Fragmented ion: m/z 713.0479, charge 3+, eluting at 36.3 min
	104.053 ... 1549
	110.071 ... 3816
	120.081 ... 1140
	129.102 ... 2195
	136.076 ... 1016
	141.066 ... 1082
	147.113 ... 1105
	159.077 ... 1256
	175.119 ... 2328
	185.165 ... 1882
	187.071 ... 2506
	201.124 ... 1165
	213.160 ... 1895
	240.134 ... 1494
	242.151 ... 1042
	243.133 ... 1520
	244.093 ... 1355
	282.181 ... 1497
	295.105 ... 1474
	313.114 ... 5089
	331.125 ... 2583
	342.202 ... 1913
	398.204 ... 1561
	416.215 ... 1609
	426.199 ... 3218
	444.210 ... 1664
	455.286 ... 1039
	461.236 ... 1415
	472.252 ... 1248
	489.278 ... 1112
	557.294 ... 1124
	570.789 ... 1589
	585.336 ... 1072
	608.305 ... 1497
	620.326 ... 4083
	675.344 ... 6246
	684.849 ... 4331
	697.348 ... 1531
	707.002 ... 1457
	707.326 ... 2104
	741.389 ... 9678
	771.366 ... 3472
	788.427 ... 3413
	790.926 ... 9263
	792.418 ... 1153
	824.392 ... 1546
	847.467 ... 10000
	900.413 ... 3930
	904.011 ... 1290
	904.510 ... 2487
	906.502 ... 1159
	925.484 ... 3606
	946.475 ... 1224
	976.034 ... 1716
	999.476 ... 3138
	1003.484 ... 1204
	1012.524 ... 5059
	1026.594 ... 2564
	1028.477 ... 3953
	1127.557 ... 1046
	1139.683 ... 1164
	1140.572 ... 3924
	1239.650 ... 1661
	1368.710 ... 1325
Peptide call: ADGSILVLEVQSHIGENTVR [99%]
PTMs: none; Molecular formula: C91H153N27O32; Theoretical neutral mass: 2136.1175 Da; Mass error: +2.0 ppm; Bond coverage: 15 of 19; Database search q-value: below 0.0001; Source protein: ATP synthase subunit beta (atpD, F0RER9); Residues: 38-57; Precursor neutral mass: 2136.122 Da; Residues the ladder does not order: A1-D2, G15-E16, N17-V19
Labelled peaks:
- 110.071: imm(H)
- 159.077: a2
- 175.119: y1
- 185.165: internal LV-28
- 187.071: b2
- 201.124: internal SI
- 213.160: internal LV
- 243.133: internal LE
- 244.093: b3
- 313.114: b4-18
- 331.125: b4
- 342.202: internal VLE
- 416.215: a5
- 426.199: b5-18
- 444.210: b5
- 455.286: internal LVLE
- 472.252: y4-17
- 489.278: y4
- 557.294: b6
- 570.789: y10^2+
- 620.326: y11^2+
- 675.344: y6
- 684.849: y12^2+
- 741.389: y13^2+
- 788.427: y7
- 790.926: y14^2+
- 847.467: y15^2+
- 904.011: y16^2+
- 904.510: y16^2+ iso1
- 925.484: y8
- 976.034: y18^2+
- 1012.524: y9
- 1140.572: y10
- 1239.650: y11

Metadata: Organisms in this study: Cellulophaga lytica and Pseudosulfitobacter pseudonitzschiae. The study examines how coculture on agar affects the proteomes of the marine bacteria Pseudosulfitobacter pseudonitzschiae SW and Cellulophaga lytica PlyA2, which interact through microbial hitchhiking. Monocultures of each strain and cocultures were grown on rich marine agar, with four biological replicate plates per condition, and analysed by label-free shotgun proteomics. Sample details: material: cells from agar colonies; medium: RMAR agar (1.2% agar). Proteins were cut into peptides with trypsin. Note that the data were acquired on Orbitrap Exploris 480 with HCD fragmentation.